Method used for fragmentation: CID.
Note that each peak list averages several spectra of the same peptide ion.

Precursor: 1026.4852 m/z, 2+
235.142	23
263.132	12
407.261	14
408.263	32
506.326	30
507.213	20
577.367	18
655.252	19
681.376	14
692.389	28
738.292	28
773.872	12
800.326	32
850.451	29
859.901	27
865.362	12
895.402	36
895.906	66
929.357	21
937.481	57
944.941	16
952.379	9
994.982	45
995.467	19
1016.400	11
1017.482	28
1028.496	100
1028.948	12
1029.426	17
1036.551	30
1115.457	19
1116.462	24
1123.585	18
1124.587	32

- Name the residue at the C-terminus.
  K (lysine).

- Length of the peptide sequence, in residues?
  A total of 19 residues.

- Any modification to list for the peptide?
  Yes. To report: oxidation on M6.

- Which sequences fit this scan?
  YVAGDM(ox)FESVSSADAVFLK
How sure: confident, 99%
Competing matches: n/a

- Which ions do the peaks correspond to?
  895.906,y17^2+i
937.481,y9
895.402,y17^2
800.326,b7
506.326,y4
1036.551,y10
850.451,y8
1017.482,p-H2O^2
692.389,y6
859.901,y16^2
1116.462,b10+i
235.142,a2
929.357,b8
1115.457,b10
1123.585,y11
577.367,y5
944.941,y18^2
407.261,y3
865.362,b8-CH4SO
773.872,y14^2
263.132,b2
1016.400,b9
952.379,b9-CH4SO

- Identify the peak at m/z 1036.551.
  The peak at m/z 1036.551 is the ion y10, which here means the last 10 residues (VSSADAVFLK), charge 1+.

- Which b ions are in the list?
  b2, b7, b8, b9 and b10.

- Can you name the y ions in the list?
  y3, y4, y5, y6, y8, y9, y10, y11, y14, y16, y17 and y18.